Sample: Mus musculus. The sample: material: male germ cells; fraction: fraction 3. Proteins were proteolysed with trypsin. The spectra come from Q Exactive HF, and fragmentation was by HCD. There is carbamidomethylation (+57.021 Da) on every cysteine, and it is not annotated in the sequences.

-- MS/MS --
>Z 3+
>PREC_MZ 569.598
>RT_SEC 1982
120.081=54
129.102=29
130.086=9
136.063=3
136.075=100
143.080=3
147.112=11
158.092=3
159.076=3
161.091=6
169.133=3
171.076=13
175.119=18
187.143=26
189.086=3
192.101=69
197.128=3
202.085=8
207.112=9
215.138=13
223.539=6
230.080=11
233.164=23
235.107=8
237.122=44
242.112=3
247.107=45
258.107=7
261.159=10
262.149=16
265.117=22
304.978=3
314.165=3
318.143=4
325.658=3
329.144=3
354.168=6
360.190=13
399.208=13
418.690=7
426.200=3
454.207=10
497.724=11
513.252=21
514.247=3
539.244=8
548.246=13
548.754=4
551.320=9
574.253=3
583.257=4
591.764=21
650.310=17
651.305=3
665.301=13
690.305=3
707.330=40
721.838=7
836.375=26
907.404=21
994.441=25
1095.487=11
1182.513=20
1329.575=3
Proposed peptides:
#1 YTLFSTSAEGHNHSR [99%]
Formula: C73H107N23O25
Monoisotopic mass: 1705.7808 Da
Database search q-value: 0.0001
Source protein: Gem-associated protein 5 (Gemin5, Q8BX17)
Position in protein: 321-335
Taxon: Mus musculus
Residues whose order the peaks leave open: Y1-T2
What each peak is:
120.081	Imm-F
136.075	Imm-Y
158.092	y_1-NH3
159.076	int(SA)
161.091	int(ST-CO)
171.076	int(ST-H2O)
175.119	y_1
187.143	int(TL-CO)
189.086	int(ST)
197.128	int(TL-H2O)
207.112	int(FS-CO)
215.138	int(TL)
233.164	int(LF-CO)
235.107	int(FS)
237.122	a_2
247.107	b_2-H2O
258.107	int(AEG)
261.159	int(LF)
262.149	y_2
265.117	b_2
325.658	y_5 2+
354.168	y_6 2+
360.190	b_3-H2O
399.208	y_3
418.690	y_7 2+
454.207	y_8 2+
497.724	y_9 2+
513.252	y_4
539.244	y_10-H2O 2+
548.246	y_10 2+
583.257	y_11-NH3 2+
591.764	y_11 2+
650.310	y_5
665.301	y_12 2+
690.305	y_6-NH3
707.330	y_6
721.838	y_13 2+
836.375	y_7
907.404	y_8
994.441	y_9
1095.487	y_10
1182.513	y_11
1329.575	y_12